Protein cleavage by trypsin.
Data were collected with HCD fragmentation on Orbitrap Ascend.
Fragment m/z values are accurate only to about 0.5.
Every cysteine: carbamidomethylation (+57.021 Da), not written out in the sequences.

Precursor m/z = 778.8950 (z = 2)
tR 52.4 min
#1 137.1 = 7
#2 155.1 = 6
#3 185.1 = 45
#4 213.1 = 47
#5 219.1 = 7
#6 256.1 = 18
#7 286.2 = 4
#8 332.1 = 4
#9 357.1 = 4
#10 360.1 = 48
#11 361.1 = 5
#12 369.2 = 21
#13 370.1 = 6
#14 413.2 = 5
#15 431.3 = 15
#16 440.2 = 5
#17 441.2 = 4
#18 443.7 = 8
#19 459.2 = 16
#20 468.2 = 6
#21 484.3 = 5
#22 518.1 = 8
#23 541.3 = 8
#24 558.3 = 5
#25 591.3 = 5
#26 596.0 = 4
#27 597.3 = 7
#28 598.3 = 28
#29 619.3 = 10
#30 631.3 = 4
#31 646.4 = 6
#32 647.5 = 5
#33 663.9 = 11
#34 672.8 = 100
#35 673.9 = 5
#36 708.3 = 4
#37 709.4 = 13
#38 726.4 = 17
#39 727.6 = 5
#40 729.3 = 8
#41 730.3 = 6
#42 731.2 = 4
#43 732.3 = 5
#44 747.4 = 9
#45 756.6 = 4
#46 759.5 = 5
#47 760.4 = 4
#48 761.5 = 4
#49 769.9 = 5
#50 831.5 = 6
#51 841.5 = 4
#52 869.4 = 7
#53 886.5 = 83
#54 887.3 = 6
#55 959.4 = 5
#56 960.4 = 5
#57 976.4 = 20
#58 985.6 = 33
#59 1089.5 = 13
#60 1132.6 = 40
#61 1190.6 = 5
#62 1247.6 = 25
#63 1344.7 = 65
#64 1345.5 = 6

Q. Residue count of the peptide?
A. 14 residues.

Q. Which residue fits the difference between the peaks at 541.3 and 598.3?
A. The observed gap, 57.0, agrees with the residue mass of glycine (G), 57.0.

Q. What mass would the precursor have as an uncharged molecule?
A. Computed: 1555.775 Da. Method: (m/z − 1.00728) × 2.

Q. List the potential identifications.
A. VIPDFVCQGGDITK[Label:13C(6)15N(2)] 99%

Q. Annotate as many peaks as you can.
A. {"y1-H2O": 137.1, "y1": 155.1, "a2": 185.1, "b2": 213.1, "y2": 256.1, "y3": 369.2, "y3 iso1": 370.1, "y8^2": 443.7, "y4": 484.3, "y5": 541.3, "y6": 598.3, "y12-H2O^2": 663.9, "y12^2": 672.8, "y7-H2O": 708.3, "y7-NH3": 709.4, "y7": 726.4, "y7 iso1": 727.6, "y13^2": 729.3, "prec-H2O^2": 769.9, "b7": 831.5, "y8-NH3": 869.4, "y8": 886.5, "y8 iso1": 887.3, "b8": 959.4, "y9": 985.6, "y10": 1132.6, "y11": 1247.6, "y12": 1344.7, "y12 iso1": 1345.5}

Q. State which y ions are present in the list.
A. y1, y2, y3, y4, y5, y6, y7, y8, y9, y10, y11, y12 and y13.